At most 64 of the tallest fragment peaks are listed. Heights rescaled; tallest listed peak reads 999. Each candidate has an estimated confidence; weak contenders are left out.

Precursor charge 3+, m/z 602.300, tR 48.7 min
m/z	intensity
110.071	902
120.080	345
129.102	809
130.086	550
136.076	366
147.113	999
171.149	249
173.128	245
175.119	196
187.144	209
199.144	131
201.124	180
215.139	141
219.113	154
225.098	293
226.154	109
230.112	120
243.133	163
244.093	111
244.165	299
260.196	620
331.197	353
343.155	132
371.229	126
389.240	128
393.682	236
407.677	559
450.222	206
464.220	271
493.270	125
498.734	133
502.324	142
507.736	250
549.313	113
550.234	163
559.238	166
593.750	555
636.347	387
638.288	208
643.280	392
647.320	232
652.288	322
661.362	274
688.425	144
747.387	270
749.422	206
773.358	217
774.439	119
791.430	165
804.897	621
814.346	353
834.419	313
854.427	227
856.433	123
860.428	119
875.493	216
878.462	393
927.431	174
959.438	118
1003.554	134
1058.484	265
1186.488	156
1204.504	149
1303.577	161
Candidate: HFRDEELSCSVLELK
P(correct): 99%
Modified residues: none | Chemical formula: C78H125N21O26S | Theoretical neutral mass: 1803.8825 Da | Matched intensity: 61% | Bond coverage: 11 of 14 | Neutral mass: 1803.878 Da
Peak annotations: {"y1": 147.113, "y2": 260.196, "y3": 389.240, "y4": 502.324, "y6": 688.425, "y7": 791.430, "y8": 878.462, "y14++": 834.419, "b5++": 343.155, "b6": 814.346, "b6++": 407.677, "b7": 927.431, "b7++": 464.220, "b8++": 507.736, "b9++": 559.238, "b10": 1204.504, "b11": 1303.577, "b11++": 652.288, "b13++": 773.358, "y1-H2O": 129.102, "y1-NH3": 130.086, "y3-H2O": 371.229, "b8-H2O++": 498.734, "b9-H2O++": 550.234, "b10-H2O": 1186.488, "b10-H2O++": 593.750, "b11-H2O++": 643.280, "int LS-CO": 173.128, "int LS": 201.124, "int EL-CO": 215.139, "int EL": 243.133, "imm H": 110.071, "imm F": 120.080}

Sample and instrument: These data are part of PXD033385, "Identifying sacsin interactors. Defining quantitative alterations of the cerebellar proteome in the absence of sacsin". The study covers Homo sapiens and Mus musculus. Sample details: strain: C57BL/6; material: cerebellum; genotype: wild type; extract: whole tissue lysate (8 M urea); method: Orbitrap Exploris 480. The sample was digested using trypsin. Fragmentation: HCD.